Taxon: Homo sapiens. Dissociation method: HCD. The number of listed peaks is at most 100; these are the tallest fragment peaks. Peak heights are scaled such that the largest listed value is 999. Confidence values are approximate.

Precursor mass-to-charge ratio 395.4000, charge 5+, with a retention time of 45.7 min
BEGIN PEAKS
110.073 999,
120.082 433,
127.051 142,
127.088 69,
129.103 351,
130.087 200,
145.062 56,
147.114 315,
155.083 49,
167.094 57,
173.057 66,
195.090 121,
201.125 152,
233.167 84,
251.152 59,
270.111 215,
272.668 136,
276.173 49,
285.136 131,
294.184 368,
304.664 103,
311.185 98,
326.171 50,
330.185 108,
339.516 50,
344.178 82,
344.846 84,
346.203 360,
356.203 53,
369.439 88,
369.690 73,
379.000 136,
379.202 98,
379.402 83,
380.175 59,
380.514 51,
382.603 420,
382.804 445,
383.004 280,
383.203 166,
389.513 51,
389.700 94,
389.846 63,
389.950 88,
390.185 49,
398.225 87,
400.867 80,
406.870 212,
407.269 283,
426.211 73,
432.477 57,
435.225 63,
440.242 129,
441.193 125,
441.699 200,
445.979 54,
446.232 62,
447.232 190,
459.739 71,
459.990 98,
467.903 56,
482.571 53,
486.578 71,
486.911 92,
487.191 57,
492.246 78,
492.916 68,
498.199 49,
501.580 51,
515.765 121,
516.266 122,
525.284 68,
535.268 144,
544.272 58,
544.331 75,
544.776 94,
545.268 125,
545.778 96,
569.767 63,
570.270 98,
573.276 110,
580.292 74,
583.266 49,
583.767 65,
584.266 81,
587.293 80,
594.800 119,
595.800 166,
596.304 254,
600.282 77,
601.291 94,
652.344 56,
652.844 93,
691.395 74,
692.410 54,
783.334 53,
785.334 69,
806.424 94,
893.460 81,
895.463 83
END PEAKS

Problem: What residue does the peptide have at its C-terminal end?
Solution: Lysine, i.e. K.

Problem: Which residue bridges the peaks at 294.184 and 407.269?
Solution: Between the peaks lies a gap of 113.085, matching leucine or isoleucine (L/I), for which the residue mass is 113.084.

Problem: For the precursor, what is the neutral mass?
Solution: Using (m/z − 1.00728) × 5, the mass is 1971.964 Da.

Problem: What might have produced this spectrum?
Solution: M[Oxidation]VRPGDLTGHSDFHLFK, 90%

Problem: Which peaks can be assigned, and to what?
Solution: 147.11 = y1, 294.18 = y2, 407.27 = y3, 544.33 = y4, 272.67 = y4^2+, 691.40 = y5, 346.20 = y5^2+, 806.42 = y6, 893.46 = y7, 447.23 = y7^2+, 515.77 = y8^2+, 344.18 = y8^3+, 544.27 = y9^2+, 594.80 = y10^2+, 129.10 = y1-H2O, 130.09 = y1-NH3, 276.17 = y2-H2O, 535.27 = y9-H2O^2+, 382.60 = precursor-CH4SO^5+, 270.11 = int. PGD, 311.19 = int. RPG, 398.23 = int. FHL, 426.21 = int. RPGD, 110.07 = immonium H, 120.08 = immonium F, 382.80 = precursor-CH4SO^5+ isotope, 383.00 = precursor-CH4SO^5+ 2nd isotope, 383.20 = precursor-CH4SO^5+ 3rd isotope, 516.27 = y8^2+ isotope

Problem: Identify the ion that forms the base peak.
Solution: Peak m/z 110.073 -> immonium H: the immonium ion of histidine.

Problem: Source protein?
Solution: Eukaryotic translation initiation factor 4E type 2 (EIF4E2, O60573), residues 101 to 117.